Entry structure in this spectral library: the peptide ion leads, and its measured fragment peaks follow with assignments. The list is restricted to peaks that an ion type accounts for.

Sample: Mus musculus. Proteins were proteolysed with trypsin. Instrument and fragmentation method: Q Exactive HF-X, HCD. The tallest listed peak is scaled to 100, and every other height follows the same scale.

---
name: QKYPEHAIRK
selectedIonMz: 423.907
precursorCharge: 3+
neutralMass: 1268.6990
mz_values: [101.0714,102.0554,110.0718,129.1025,136.0759,199.1078,227.1032,239.1510,240.1342,312.7010,383.1884,417.9040,418.2357,425.7486,487.3355,500.2515,507.2803,562.3005,607.3679,624.3953,628.3074,629.2966,735.4237,753.4411,766.3488,850.4881]
intensity_values: [7,8,49,100,27,9,11,23,35,37,14,42,46,51,58,5,33,5,3,29,5,10,2,8,2,7]
ion: ["a1","E immonium","H immonium","y1-H2O","Y immonium","internal PE-CO","internal PE","b2-H2O","b2-NH3","y5++","b6-H2O++","precursor-H2O+++","precursor-NH3+++","y7++","y4","b4-NH3","y8++","b9++","y5-NH3","y5","b5-H2O","b5-NH3","y6-H2O","y6","b6-NH3","y7"]
Assignment confidence: 99%

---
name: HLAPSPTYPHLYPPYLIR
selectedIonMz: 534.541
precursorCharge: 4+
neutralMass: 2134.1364
mz_values: [175.1189,223.1552,235.1198,251.1502,304.1767,322.1870,379.7313,401.2862,488.2628,586.3312,608.3221,661.4038,689.3514,758.4581,867.4346,921.5175,1268.7178]
intensity_values: [74,38,43,100,50,67,30,50,19,55,19,93,21,83,14,35,8]
ion: ["y1","a2","internal PH","b2","b3-H2O","b3","y6++","y3","b5-H2O","y9++","internal PHLYP","y5","b12++","y6","b8","y7","y10"]
Assignment confidence: 99%